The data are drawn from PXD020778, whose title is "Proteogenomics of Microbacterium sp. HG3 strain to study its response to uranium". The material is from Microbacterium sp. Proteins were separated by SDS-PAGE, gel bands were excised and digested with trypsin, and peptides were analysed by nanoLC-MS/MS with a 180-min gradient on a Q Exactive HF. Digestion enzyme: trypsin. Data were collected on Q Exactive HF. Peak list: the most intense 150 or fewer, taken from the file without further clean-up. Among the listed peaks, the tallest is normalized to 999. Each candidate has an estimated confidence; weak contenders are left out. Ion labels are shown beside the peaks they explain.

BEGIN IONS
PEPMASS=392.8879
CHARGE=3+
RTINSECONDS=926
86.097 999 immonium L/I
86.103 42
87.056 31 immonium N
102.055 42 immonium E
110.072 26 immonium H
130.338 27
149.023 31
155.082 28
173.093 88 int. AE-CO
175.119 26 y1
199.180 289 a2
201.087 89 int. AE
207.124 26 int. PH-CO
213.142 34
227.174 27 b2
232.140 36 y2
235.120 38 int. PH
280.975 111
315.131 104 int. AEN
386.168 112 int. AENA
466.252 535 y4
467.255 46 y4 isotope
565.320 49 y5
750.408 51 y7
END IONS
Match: IIAENAVPHGR
Est. probability: 99%
Also possible: n/a
Modifications: none
Elemental formula: C51H85N17O15
Mass error: +0.6 ppm
Share of listed intensity explained: 91%
Bonds covered: 6 of 10
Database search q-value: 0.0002
Observed mass: 1175.642 Da